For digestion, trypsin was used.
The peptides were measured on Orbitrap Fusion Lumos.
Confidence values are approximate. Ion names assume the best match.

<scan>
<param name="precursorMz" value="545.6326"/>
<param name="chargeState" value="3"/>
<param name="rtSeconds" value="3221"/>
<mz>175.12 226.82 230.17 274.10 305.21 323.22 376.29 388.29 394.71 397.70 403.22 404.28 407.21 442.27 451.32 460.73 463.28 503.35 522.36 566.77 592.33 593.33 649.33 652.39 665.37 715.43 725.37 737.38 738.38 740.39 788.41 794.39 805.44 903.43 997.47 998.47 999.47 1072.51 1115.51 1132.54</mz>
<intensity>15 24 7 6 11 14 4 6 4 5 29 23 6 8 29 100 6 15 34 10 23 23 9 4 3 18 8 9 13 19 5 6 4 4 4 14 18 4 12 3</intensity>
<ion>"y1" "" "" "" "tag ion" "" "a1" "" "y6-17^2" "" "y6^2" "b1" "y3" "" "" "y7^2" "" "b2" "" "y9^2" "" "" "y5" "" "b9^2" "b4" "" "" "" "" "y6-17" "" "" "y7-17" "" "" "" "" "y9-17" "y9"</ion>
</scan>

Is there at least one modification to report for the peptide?
Yes, it carries a TMTpro tag on the N-terminus and deamidation on N4.

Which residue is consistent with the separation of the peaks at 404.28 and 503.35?
The observed gap, 99.07, agrees with the residue mass of valine (V), 99.07.

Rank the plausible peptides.
  (tmtpro)-VVPN(deam)DREITMR (99%)